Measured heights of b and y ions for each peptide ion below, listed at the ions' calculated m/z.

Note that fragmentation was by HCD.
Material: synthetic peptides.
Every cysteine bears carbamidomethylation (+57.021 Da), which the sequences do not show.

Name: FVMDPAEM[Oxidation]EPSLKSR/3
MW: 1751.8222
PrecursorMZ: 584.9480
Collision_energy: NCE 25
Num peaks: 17
247.1441 31 b2
344.2110 1 y6^2+
378.1846 1 b3
390.2459 1 y3
482.2500 1 y8^2+
493.2115 5 b4
546.7713 1 y9^2+
582.2899 3 y10^2+
630.8163 84 y11^2+
687.4148 6 y6
688.3297 26 y12^2+
753.8500 100 y13^2+
803.3842 6 y14^2+
816.4574 2 y7
963.4928 1 y8
1092.5354 1 y9
1163.5725 1 y10

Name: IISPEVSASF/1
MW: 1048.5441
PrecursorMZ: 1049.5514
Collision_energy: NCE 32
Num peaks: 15
166.0863 11 y1
227.1754 64 b2
253.1183 47 y2
314.2074 83 b3
324.1554 14 y3
411.1874 13 y4
411.2602 29 b4
510.2558 24 y5
540.3028 56 b5
639.3712 35 b6
726.4033 9 b7
736.3512 100 y7
797.4404 9 b8
823.3832 13 y8
884.4724 3 b9

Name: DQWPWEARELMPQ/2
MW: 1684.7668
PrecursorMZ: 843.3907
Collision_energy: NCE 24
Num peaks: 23
147.0764 5 y1
244.0928 21 b2
244.1292 100 y2
375.1697 10 y3
430.1721 9 b3
527.2249 1 b4
599.7675 1 b9^2+
628.8082 12 y10^2+
656.3094 3 b10^2+
713.3042 1 b5
721.8479 17 y11^2+
770.3561 2 b12^2+
773.3975 2 y6
842.3468 1 b6
844.4346 3 y7
913.3839 1 b7
973.4772 2 y8
1069.4850 1 b8
1159.5564 2 y9
1198.5276 1 b9
1256.6093 19 y10
1311.6117 5 b10
1442.6521 22 b11

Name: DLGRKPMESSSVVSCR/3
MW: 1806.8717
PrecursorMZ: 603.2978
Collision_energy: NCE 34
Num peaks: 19
175.1190 100 y1
229.1183 100 b2
286.1397 6 b3
335.1496 6 y2
422.1816 65 y3
442.2408 15 b4
464.2395 12 b8^2+
507.7555 9 b9^2+
521.2501 96 y4
551.2715 17 b10^2+
570.3358 27 b5
594.7875 33 b11^2+
620.3185 51 y5
707.3505 50 y6
790.3876 38 y14^2+
794.3825 40 y7
881.4146 35 y8
927.4717 7 b8
1010.4572 10 y9

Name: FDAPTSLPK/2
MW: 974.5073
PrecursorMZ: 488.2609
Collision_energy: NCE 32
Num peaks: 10
147.1128 58 y1
244.1656 48 y2
263.1026 100 b2
321.6947 29 y6^2+
334.1397 13 b3
444.2816 10 y4
545.3293 22 y5
642.3821 63 y6
713.4192 61 y7
828.4462 42 y8

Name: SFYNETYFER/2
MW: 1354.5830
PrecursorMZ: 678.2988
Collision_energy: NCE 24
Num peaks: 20
175.1190 10 y1
235.1077 66 b2
304.1616 10 y2
398.1711 16 b3
422.6954 1 y6^2+
451.2299 27 y3
479.7169 3 y7^2+
512.2140 6 b4
561.2485 41 y8^2+
614.2933 38 y4
634.7828 5 y9^2+
641.2566 11 b5
715.3409 70 y5
742.3043 3 b6
844.3835 51 y6
905.3676 1 b7
958.4265 94 y7
1052.4360 1 b8
1121.4899 100 y8
1181.4786 1 b9

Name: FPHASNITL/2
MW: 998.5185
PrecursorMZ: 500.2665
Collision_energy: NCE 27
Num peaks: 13
132.1019 43 y1
233.1496 93 y2
245.1284 4 b2
327.6534 3 b6^2+
346.2336 1 y3
382.1874 7 b3
384.1954 7 b7^2+
434.7192 21 b8^2+
453.2245 7 b4
540.2565 4 b5
654.2994 50 b6
767.3835 100 b7
868.4312 22 b8

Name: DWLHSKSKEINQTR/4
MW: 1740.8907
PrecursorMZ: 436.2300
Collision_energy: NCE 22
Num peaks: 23
175.1190 1 y1
202.6162 1 y3^2+
259.6377 1 y4^2+
276.1666 2 y2
302.1135 9 b2
371.1892 1 b9^3+
397.5544 2 y10^3+
404.2252 4 y3
408.8839 1 b10^3+
443.2408 13 y11^3+
446.8982 1 b11^3+
480.9354 100 y12^3+
488.2645 3 y8^2+
489.5844 1 b12^3+
518.2681 2 y4
542.9619 8 y13^3+
552.3120 1 y9^2+
556.2802 1 b9^2+
595.8280 5 y10^2+
612.8222 1 b10^2+
664.3575 1 y11^2+
669.8437 1 b11^2+
760.3948 1 y6

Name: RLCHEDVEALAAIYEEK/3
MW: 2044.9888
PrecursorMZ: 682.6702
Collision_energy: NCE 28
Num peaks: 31
147.1128 3 y1
276.1554 5 y2
284.1447 3 b4^2+
348.6660 7 b5^2+
405.1980 4 y3
406.1794 54 b6^2+
430.2231 3 b3
455.7136 27 b7^2+
468.7555 1 y8^2+
520.2349 62 b8^2+
555.7535 100 b9^2+
567.2820 6 b4
568.2613 15 y4
612.2955 17 b10^2+
647.8141 18 b11^2+
681.3454 12 y5
683.3326 43 b12^2+
696.3246 3 b5
752.3825 26 y6
811.3516 6 b6
823.4196 40 y7
910.4200 4 b7
936.5037 18 y8
1007.5408 17 y9
1039.4625 5 b8
1110.4996 8 b9
1136.5834 11 y10
1223.5837 1 b10
1235.6519 3 y11
1350.6787 3 y12
1365.6580 1 b12

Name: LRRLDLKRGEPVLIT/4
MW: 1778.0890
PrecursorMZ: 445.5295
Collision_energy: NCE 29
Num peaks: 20
120.0655 34 y1
213.6504 1 b3^2+
233.1496 3 y2
270.1924 1 b2
327.7059 10 b5^2+
370.2402 1 b9^3+
384.2480 1 b6^2+
413.2544 5 b10^3+
426.2935 1 b3
445.6053 11 b11^3+
478.6282 51 b12^3+
516.3229 100 b13^3+
526.3460 1 b8^2+
554.0175 18 b14^3+
554.8568 1 b9^2+
619.3780 2 b10^2+
654.4045 1 b5
667.9044 1 b11^2+
717.4386 20 b12^2+
773.9807 21 b13^2+